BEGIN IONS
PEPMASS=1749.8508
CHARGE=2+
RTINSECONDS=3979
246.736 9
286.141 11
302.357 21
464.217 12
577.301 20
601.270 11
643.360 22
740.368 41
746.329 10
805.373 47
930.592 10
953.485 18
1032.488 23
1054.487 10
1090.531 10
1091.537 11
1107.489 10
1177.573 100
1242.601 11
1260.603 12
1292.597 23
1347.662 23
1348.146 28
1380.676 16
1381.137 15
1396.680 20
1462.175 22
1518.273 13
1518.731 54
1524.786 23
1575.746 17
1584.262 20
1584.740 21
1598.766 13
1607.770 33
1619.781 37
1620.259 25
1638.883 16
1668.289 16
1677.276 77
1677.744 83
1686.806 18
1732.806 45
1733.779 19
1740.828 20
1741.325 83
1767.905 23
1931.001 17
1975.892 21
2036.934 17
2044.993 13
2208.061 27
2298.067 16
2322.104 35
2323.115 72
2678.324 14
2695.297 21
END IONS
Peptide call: GIDFKEDGNILGHKLEYNYN[Deamidated]SHNVYIMADK
Est. probability: 0.60
Other possibilities: GIDFKEDGNILGHKLEYN[Deamidated]YNSHNVYIMADK, 0.10
Positional isomers that this scan does not fully resolve.
Observed mass: 3497.687 Da
Peak identities for the leading candidate:
- 464.217: y4
- 577.301: y5
- 740.368: y6
- 953.485: y8
- 1090.531: y9
- 1177.573: y10
- 1292.597: y11
- 1347.662: y23²⁺
- 286.141: b3
- 805.373: b7
- 1396.680: b13
- 1524.786: b14
- 2322.104: b20
- 1598.766: y27-NH3²⁺
- 1242.601: b12-NH3
- 1668.289: b29-NH3²⁺
- 1740.828: parent-H2O²⁺
- 1741.325: parent-NH3²⁺
- 1091.537: y9+i
- 2323.115: b20+i

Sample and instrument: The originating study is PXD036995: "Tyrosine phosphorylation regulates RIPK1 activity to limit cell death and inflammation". Source species: Homo sapiens. The study asks how tyrosine phosphorylation of RIPK1 regulates TNF-induced cell death and inflammation. For the proteomics part, Flag-tagged human RIPK1 was overexpressed in HEK293T cells and immunoprecipitated to identify associated proteins, including candidate kinases, by LC-MS/MS of excised gel bands. Experimental condition: strain: HEK293T; material: cells; genotype: overexpression of Flag-tagged human RIPK1; treatment: anti-Flag pull-down of Flag-RIPK1; extract: anti-Flag immunoprecipitate, in-gel tryptic digest. The digestion used trypsin. Instrument: Orbitrap Fusion; fragmentation: HCD.